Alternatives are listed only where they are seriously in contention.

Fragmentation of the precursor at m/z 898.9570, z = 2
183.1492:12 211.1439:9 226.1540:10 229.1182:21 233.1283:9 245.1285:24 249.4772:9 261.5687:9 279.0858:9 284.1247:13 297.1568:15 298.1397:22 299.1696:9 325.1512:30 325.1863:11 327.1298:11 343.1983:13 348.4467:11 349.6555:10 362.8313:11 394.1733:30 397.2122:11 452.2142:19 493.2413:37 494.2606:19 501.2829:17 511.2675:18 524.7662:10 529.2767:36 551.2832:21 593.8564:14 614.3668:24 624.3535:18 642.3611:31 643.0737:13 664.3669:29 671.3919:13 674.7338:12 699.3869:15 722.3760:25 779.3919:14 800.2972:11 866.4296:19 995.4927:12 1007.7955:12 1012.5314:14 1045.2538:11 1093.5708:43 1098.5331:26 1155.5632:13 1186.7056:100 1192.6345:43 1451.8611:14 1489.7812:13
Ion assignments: 1098.5331 y11; 1155.5632 y12 +G; 343.1983 b4; 529.2767 b5 +W; 642.3611 b6 +I; 699.3869 b7 +G; 1093.5708 b11; 1192.6345 b12 +V; 325.1863 b4-H2O; 511.2675 b5-H2O; 624.3535 b6-H2O; 1489.7812 b15-H2O; 501.2829 a5; 614.3668 a6; 671.3919 a7; 298.1397 internal-PAE; 397.2122 internal-PAEV; 494.2606 internal-PPAEV
Possible identities:
  AGITWIGPPAEVIDSVGD (probable)
Elemental formula: C81H125N19O27
Mass error: +0.1 ppm
Matched intensity: 38%
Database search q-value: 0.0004
Measured neutral mass: 1795.899 Da
Peptide ends: one end was not made by the enzyme

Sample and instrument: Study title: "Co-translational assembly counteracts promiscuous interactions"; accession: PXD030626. The sample analysed here came from Saccharomyces cerevisiae. Experimental condition: material: affinity pull-down eluate. The protein sample was treated with trypsin for digestion. Note that the instrument was Orbitrap Fusion Lumos. Charge deconvolution was applied to those fragments whose charge was readable.